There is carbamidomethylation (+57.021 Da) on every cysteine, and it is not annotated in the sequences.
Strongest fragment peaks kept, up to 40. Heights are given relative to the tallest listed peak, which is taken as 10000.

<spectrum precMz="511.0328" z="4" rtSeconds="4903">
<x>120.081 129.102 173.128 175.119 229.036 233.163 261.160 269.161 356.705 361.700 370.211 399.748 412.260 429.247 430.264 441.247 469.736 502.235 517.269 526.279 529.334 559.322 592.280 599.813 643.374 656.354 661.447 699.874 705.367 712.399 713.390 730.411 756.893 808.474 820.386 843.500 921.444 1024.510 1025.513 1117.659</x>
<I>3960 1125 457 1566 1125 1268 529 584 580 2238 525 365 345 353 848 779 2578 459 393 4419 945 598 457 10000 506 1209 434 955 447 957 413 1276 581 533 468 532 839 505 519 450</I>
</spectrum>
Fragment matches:
mz,ion
599.813,y9^2+
526.279,y8^2+
120.081,imm. F
469.736,y7^2+
361.700,y5^2+
175.119,y1
730.411,b7
233.163,internal LF-CO
656.354,y10^2+
712.399,b7-H2O
699.874,y11^2+
529.334,b5
430.264,b4
921.444,y7-NH3
756.893,y12^2+
356.705,b7-H2O^2+
843.500,b8
261.160,internal LF
643.374,b6
820.386,y6-NH3
592.280,y4-NH3
705.367,y5-NH3
713.390,b7-NH3
517.269,y8-H2O^2+
412.260,b4-H2O
Best match: KSTLVNSLFLTDLYRDR
Assignment confidence: very high
Chemical formula: C91H149N25O28
Mass error: +0.8 ppm
Explained intensity: 81%
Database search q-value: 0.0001
Source protein: Septin-4 (SEPTIN4, O43236)
Location: 157-173
Protein's organism: Homo sapiens

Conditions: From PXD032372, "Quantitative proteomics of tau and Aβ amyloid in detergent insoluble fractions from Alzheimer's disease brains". Taxon: Homo sapiens. Recorded for this sample: material: frontal cortex; clinical group: Alzheimer's disease. Digestion: Lys-N. The spectra come from Orbitrap Eclipse, and fragmentation was by HCD.